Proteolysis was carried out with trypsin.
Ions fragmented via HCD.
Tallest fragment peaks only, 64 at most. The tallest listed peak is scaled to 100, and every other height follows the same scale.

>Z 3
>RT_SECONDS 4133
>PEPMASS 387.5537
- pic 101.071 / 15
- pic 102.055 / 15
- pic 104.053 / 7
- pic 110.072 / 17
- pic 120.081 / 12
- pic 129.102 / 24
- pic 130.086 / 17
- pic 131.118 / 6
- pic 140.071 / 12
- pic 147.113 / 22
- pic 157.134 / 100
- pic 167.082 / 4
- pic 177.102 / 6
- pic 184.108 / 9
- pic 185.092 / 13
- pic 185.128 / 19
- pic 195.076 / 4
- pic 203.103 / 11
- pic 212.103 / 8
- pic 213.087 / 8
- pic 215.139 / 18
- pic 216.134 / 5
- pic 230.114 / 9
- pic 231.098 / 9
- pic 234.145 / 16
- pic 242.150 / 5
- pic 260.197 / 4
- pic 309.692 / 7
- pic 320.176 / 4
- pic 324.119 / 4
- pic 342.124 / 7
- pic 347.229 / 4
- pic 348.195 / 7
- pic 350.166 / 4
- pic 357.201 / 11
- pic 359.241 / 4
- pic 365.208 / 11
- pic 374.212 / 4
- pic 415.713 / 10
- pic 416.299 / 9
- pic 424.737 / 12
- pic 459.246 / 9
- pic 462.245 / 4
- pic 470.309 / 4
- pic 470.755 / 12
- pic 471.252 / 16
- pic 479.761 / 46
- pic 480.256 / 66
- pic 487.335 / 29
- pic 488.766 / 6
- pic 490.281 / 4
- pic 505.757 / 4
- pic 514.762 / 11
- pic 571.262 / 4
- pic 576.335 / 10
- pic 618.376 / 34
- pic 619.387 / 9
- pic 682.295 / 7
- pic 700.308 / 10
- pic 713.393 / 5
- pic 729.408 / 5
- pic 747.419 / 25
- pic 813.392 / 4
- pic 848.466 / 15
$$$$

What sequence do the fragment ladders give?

The precursor at m/z 387.5537, charge 3+, has a neutral mass of 1159.639 Da.

Series: y; read from: C-terminus; start: water plus a proton (19.018):
y1 147.113: +128.095 = K
y2 260.197: +113.084 = L/I
y3 416.299: +156.102 = R
y4 487.335: +71.036 = A
y5 618.376: +131.041 = M
y6 747.419: +129.043 = E
y7 848.466: +101.047 = T
From: last y ion; to: whole peptide (MH+); difference: 312.18 = a gap that this step does not resolve

What the steps support is {312.18}TEMARLK; they leave the rest open. Leu and Ile weigh the same, so both are written L.

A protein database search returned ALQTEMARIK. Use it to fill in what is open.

ALQ accounts for the 312.18 gap (calc. 312.180).
Peptide mass: 1159.638 Da (calculated).

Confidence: 0.99
Fragment assignments:
157.134  a2
480.256  y8-NH3++
479.761  y8-H2O++
618.376  y5
487.335  y4
747.419  y6
129.102  y1-H2O
147.113  y1
185.128  b2
130.086  y1-NH3
101.071  Q immonium
848.466  y7
102.055  E immonium
424.737  y7++
203.103  internal TE-CO
365.208  y6-H2O++
416.299  y3
231.098  internal TE
230.114  internal QT
212.103  internal QT-H2O
213.087  internal TE-H2O
309.692  y5++
104.053  M immonium
488.766  y8++
242.150  internal LQ
729.408  y6-H2O
374.212  y6++
260.197  y2
470.309  y4-NH3